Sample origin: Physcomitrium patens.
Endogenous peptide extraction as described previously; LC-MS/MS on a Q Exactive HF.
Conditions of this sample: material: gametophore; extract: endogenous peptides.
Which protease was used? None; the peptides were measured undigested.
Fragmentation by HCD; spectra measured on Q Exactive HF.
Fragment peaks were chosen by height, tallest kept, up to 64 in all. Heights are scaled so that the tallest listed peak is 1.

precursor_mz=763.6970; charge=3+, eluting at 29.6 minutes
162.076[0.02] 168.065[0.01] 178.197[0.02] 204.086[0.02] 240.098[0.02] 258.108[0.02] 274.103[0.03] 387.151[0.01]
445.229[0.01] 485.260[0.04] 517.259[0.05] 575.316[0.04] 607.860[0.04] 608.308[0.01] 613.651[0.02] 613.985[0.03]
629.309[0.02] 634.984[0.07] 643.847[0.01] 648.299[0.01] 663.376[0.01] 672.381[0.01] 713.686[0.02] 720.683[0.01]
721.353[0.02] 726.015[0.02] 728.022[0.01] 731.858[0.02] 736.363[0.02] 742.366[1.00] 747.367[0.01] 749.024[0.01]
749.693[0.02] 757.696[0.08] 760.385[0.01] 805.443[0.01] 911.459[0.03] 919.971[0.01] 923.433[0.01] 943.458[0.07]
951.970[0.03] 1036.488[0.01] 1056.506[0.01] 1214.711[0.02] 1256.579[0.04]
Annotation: y4 445.229, y8++ 517.259, y12++ 731.858, y16++ 951.970, y19+++ +SGE 726.015, b3 +[Acetyl]-ASG 258.108, b4 +E 387.151, b12 1256.579, y8-CH4SO++ 485.260, y16-CH4SO++ 919.971, y16-NH3++ 943.458, y18-NH3++ 1036.488, b3-H2O 240.098, precursor-CH4SO+++ 742.366, precursor-H2O+++ 757.696
Suggested sequence: [Acetyl]-ASGEPTLERSGEM[Oxidation]RERPSLE
Estimated probability: 90%
Alternatives: none
Mods: acetylation on the N-terminus and oxidation on M13
Order not fixed by the main ion series: S2-G3, P5-E8, R9-E12, M13-R16, P17-E20